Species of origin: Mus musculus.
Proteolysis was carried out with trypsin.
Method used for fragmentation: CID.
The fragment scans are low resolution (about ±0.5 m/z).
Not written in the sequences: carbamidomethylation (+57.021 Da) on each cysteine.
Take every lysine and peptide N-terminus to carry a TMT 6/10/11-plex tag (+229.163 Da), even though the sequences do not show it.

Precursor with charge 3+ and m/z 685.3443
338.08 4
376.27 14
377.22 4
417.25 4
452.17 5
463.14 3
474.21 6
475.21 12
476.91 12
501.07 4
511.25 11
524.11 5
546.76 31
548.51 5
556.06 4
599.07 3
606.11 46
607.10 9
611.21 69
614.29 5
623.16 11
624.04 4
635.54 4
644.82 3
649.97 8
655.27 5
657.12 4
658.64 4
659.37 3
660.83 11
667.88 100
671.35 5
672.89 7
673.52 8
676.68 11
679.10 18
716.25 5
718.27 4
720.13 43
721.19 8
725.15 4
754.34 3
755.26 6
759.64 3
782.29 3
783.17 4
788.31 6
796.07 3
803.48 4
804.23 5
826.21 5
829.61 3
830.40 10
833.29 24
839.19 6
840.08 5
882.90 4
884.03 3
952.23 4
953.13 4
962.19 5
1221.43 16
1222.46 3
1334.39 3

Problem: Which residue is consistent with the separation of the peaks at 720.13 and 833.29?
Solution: Gap: 113.16 | Match: leucine or isoleucine (L/I) | Residue mass: 113.08

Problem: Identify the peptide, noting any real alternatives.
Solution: FFVGPEDAEINPGNYR
Estimated probability: 0.99

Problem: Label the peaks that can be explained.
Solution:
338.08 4 y2
376.27 14 unassigned
377.22 4 unassigned
417.25 4 unassigned
452.17 5 y3
463.14 3 unassigned
474.21 6 unassigned
475.21 12 unassigned
476.91 12 unassigned
501.07 4 unassigned
511.25 11 b7^2+
524.11 5 b2
546.76 31 b8^2+
548.51 5 unassigned
556.06 4 unassigned
599.07 3 unassigned
606.11 46 y5
607.10 9 y5 isotope
611.21 69 b9^2+
614.29 5 unassigned
623.16 11 b3
624.04 4 b3 isotope
635.54 4 unassigned
644.82 3 unassigned
649.97 8 unassigned
655.27 5 unassigned
657.12 4 unassigned
658.64 4 b10-18^2+
659.37 3 unassigned
660.83 11 unassigned
667.88 100 b10^2+
671.35 5 unassigned
672.89 7 unassigned
673.52 8 unassigned
676.68 11 unassigned
679.10 18 unassigned
716.25 5 unassigned
718.27 4 unassigned
720.13 43 y6
721.19 8 y6 isotope
725.15 4 unassigned
754.34 3 unassigned
755.26 6 unassigned
759.64 3 unassigned
782.29 3 unassigned
783.17 4 unassigned
788.31 6 unassigned
796.07 3 unassigned
803.48 4 unassigned
804.23 5 unassigned
826.21 5 unassigned
829.61 3 unassigned
830.40 10 y15-18^2+
833.29 24 y7
839.19 6 y15^2+
840.08 5 unassigned
882.90 4 unassigned
884.03 3 unassigned
952.23 4 unassigned
953.13 4 unassigned
962.19 5 unassigned
1221.43 16 b9
1222.46 3 b9 isotope
1334.39 3 unassigned